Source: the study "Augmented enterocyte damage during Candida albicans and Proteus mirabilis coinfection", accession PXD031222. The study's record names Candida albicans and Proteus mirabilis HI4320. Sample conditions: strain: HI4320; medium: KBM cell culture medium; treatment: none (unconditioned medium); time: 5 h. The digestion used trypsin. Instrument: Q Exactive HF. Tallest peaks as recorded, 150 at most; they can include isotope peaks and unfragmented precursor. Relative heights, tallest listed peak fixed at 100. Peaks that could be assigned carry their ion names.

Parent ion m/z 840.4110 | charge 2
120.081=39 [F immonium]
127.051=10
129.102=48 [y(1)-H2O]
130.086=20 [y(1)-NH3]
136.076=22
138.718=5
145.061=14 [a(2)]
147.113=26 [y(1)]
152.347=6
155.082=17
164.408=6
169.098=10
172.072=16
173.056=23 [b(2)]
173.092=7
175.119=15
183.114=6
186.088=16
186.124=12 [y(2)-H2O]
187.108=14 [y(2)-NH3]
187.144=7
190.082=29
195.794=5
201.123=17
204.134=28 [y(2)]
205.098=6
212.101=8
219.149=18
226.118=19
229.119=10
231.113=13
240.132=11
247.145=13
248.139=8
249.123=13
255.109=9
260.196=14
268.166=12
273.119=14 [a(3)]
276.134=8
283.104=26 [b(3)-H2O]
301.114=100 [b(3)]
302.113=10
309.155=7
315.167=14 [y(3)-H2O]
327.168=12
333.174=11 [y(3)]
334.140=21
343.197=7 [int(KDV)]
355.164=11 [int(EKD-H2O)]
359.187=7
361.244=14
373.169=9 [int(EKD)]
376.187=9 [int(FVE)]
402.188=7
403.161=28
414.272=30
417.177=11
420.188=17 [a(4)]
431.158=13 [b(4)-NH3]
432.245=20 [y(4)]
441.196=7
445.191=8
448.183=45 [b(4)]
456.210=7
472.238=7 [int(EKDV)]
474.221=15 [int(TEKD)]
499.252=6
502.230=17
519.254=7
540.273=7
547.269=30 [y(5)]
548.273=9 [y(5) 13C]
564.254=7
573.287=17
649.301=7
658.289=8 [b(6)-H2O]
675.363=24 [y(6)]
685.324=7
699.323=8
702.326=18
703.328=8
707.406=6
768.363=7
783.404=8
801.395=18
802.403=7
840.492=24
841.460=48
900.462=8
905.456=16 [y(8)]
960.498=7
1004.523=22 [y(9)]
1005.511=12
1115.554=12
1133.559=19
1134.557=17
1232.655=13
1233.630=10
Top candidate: DGQFVEVTEKDVEGK (99%)
PTMs: none | Formula: C72H114N18O28 | Matched intensity: 43% | Cleavages seen: 11 of 14 | Neutral mass: 1678.807 Da | Order taken from the database: D1-G2, V5-E6, T8-E9